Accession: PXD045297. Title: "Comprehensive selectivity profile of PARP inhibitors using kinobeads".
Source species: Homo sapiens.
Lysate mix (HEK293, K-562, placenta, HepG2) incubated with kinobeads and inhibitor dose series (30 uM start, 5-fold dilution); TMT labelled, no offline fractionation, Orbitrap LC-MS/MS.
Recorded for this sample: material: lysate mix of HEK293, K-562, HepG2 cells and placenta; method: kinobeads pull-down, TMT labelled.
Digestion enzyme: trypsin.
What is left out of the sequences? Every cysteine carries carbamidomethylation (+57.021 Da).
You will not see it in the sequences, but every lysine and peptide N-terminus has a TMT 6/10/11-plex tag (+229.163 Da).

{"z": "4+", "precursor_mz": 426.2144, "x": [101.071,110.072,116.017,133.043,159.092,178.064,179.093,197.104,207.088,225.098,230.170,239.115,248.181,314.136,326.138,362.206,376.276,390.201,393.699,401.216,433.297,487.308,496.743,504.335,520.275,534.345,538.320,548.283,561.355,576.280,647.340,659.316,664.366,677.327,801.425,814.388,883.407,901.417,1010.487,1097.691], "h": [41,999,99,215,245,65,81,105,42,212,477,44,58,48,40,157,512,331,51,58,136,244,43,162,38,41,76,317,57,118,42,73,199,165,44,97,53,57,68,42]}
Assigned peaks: 376.276: y(1)+, 504.335: y(2)+, 664.366: y(3)+, 801.425: y(4)+, 401.216: y(4)++, 390.201: b(1)+, 576.280: b(2)+, 677.327: b(3)+, 814.388: b(4)+, 901.417: b(5)+, 487.308: y(2)-NH3+, 647.340: y(3)-NH3+, 659.316: b(3)-H2O+, 883.407: b(5)-H2O+, 362.206: a(1)+, 548.283: a(2)+, 197.104: int. HS-CO, 207.088: int. HS-H2O, 225.098: int. HS, 239.115: int. TH, 101.071: immonium Q, 110.072: immonium H, 133.043: immonium C(cam), 159.092: immonium W, 230.170: whole tag
Rank 1: CWTHSHCQK
Confidence: 99%
Also possible: none
Modified residues: only the fixed ones
Formula: C67[13C]8H114N20[15N]2O19S2
Monoisotopic mass: 1700.8281 Da
Precursor mass error: +0.2 ppm
Bonds covered: 8 of 8
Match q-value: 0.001
Protein match: Insulin receptor (INSR, P06213)
Organism: Homo sapiens
Residues the ladder does not order: none